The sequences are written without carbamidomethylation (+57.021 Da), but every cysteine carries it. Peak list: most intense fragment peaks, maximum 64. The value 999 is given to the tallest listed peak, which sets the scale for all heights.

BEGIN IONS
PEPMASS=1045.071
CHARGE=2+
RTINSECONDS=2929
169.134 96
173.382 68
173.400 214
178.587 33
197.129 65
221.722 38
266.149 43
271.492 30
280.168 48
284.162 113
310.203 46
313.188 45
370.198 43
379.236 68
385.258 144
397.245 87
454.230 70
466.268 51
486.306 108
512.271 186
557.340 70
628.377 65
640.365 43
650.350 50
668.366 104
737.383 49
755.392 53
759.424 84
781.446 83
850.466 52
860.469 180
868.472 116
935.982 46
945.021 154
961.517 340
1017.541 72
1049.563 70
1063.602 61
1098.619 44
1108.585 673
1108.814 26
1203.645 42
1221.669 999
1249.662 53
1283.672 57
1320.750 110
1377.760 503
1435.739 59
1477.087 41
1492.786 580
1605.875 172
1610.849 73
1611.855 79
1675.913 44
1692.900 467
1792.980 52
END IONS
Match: LSPVSLN(+0.98)GVIFTTMAATPLR
How sure: very high
Other contenders: none
Modifications: deamidation on N7; Chemical formula: C94H157N23O28S; Theoretical neutral mass: 2088.1289 Da; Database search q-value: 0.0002; Protein's organism: Ferrimicrobium acidiphilum; Measured neutral mass: 2088.127 Da
Ions assigned: 385.258 -> y3, 486.306 -> y4, 557.340 -> y5, 628.377 -> y6, 759.424 -> y7, 860.469 -> y8, 961.517 -> y9, 1108.585 -> y10, 1221.669 -> y11, 1320.750 -> y12, 1377.760 -> y13, 1492.786 -> y14, 1605.875 -> y15, 1692.900 -> y16, 945.021 -> y18^2, 397.245 -> b4, 868.472 -> b9, 1203.645 -> y11-H2O, 280.168 -> b3-H2O, 379.236 -> b4-H2O, 466.268 -> b5-H2O, 850.466 -> b9-H2O, 169.134 -> int PV-CO, 197.129 -> int PV, 266.149 -> int SPV-H2O, 284.162 -> int SPV, 512.271 -> int PVSLN(+0.98)

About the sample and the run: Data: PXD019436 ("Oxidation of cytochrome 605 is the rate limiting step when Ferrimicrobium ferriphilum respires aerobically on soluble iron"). Source organism: Ferrimicrobium acidiphilum DSM 19497. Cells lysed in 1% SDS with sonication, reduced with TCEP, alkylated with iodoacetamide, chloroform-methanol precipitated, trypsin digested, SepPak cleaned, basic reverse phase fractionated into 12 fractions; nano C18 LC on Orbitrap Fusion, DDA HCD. The sample: run type: fraction series; strain: DSM 19497; material: cells; fraction: basic reverse phase fraction 06. Protein cleavage by trypsin. Spectra were recorded on Orbitrap Fusion using HCD fragmentation.